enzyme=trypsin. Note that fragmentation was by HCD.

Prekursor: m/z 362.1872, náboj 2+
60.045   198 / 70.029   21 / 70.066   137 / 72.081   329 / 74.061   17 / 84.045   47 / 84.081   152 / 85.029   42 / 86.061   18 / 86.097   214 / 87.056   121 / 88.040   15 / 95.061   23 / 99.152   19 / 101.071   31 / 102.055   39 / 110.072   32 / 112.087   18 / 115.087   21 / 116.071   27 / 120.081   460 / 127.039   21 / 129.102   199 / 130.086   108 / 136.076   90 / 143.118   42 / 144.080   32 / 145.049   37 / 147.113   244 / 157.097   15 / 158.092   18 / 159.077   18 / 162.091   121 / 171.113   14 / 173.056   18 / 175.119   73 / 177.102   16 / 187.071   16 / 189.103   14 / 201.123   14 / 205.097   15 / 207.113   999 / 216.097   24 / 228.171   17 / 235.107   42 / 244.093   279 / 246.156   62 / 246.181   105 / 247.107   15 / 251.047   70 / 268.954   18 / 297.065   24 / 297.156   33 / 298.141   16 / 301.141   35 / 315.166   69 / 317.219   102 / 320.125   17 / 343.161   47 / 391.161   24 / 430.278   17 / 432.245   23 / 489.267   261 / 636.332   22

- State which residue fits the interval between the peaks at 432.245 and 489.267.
  The gap equals 57.022 and corresponds to glycine (G), which has a residue mass of 57.021.

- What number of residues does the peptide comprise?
  It has 7 residues.

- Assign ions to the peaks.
  * 147.113 = y1 +K
* 246.181 = y2 +V
* 317.219 = y3 +A
* 432.245 = y4 +D
* 489.267 = y5 +G
* 636.332 = y6 +F
* 235.107 = b2 +SF
* 129.102 = y1-H2O
* 130.086 = y1-NH3
* 228.171 = y2-H2O
* 60.045 = a1
* 207.113 = a2
* 143.118 = int. AV-CO
* 159.077 = int. DA-CO
* 171.113 = int. AV
* 173.056 = int. GD
* 177.102 = int. FG-CO
* 187.071 = int. DA
* 205.097 = int. FG
* 244.093 = int. GDA
* 320.125 = int. FGD
* 343.161 = int. GDAV
* 391.161 = int. FGDA
* 72.081 = V immonium
* 84.081 = K-NH3 immonium
* 88.040 = D immonium
* 120.081 = F immonium

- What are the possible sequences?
  SFGDAVK
Posterior probability: 0.99

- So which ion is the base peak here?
  m/z 207.113 is due to a2, that is, the first 2 residues (SF), charge 1+, minus CO.

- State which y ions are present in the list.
  y1, y2, y3, y4, y5 and y6.